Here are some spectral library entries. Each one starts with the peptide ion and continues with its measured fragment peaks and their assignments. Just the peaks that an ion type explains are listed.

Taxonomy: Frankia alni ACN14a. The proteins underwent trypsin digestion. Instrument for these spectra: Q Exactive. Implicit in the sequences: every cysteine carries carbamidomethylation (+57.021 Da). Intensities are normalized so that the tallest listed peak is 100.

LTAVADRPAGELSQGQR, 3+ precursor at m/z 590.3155
(143.118,8) [int(AV-28)]
(145.097,4) [int(TA-28)]
(171.112,4) [int(AV)]
(173.092,5) [int(TA)]
(175.119,11) [y1]
(187.144,24) [a2]
(197.129,22) [b2-18]
(215.139,14) [b2]
(268.165,17) [b3-18]
(286.176,2) [b3]
(575.291,7) [y5]
(599.818,21) [y11^2]
(657.330,9) [y12^2]
(684.344,3) [y13-17^2]
(688.376,4) [y6]
(692.850,49) [y13^2]
(742.385,39) [y14^2]
(768.896,3) [y15-18^2]
(769.392,6) [y15-17^2]
(777.903,100) [y15^2]
(819.416,4) [y16-18^2]
(828.426,35) [y16^2]
(874.435,2) [y8]
(1042.530,11) [y10]
P(correct): 99%

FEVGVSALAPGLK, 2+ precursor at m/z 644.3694
(120.081,59) [Imm-F]
(129.102,7) [y1-18]
(130.086,3) [y1-17]
(147.113,5) [y1]
(155.081,3) [int(PG)]
(157.097,4) [int(VG)]
(169.098,3) [int(AP)]
(249.123,69) [a2]
(256.166,4) [int(VGV)]
(258.145,3) [int(VSA)]
(268.165,7) [int(PGL)]
(272.160,4) [int(SAL)]
(277.118,100) [b2]
(286.140,3) [int(EVG)]
(317.217,4) [y3]
(339.203,5) [int(LAPG)]
(343.197,5) [int(VGVS)]
(376.187,6) [b3]
(405.213,3) [a4]
(414.271,96) [y4]
(433.208,10) [b4]
(485.309,23) [y5]
(598.394,10) [y6]
(669.430,13) [y7]
(756.462,50) [y8]
(855.530,7) [y9]
(912.552,41) [y10]
(1011.619,27) [y11]
P(correct): 99%

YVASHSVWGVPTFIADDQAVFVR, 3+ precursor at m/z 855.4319
(181.097,23) [int(PT-18)]
(199.108,14) [int(PT)]
(235.144,5) [a2]
(274.187,8) [y2]
(318.181,6) [int(AVF)]
(328.165,22) [int(PTF-18)]
(346.176,17) [int(PTF)]
(421.256,28) [y3]
(459.261,7) [int(PTFI)]
(520.325,13) [y4]
(558.267,5) [b5]
(591.362,14) [y5]
(627.290,5) [b6-18]
(645.304,13) [b6]
(702.399,5) [y6-17]
(716.370,5) [a7]
(719.421,27) [y6]
(726.355,13) [b7-18]
(739.886,7) [y13^2]
(744.368,15) [b7]
(834.447,29) [y7]
(930.448,11) [b8]
(949.475,54) [y8]
(969.458,6) [b9-18]
(987.469,44) [b9]
(1020.512,100) [y9]
(1058.539,12) [a10]
(1068.528,7) [b10-18]
(1086.538,69) [b10]
(1133.597,36) [y10]
(1266.629,7) [b12-18]
(1280.666,18) [y11]
(1381.712,9) [y12]
(1478.769,19) [y13]
P(correct): 99%

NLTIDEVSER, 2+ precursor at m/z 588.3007
(84.045,7) [Imm-E-18]
(86.097,54) [Imm-L/I]
(88.040,13) [Imm-D]
(102.055,7) [Imm-E]
(158.093,6) [y1-17]
(175.119,47) [y1]
(187.144,61) [int(LT-28)]
(197.129,9) [int(LT-18)]
(200.139,100) [a2]
(211.107,8) [b2-17]
(215.139,19) [int(LT)]
(228.135,45) [b2]
(311.171,21) [b3-18]
(329.183,11) [b3]
(391.192,9) [y3]
(619.304,22) [y5]
(734.332,49) [y6]
(847.416,40) [y7]
(948.464,76) [y8]
P(correct): 99%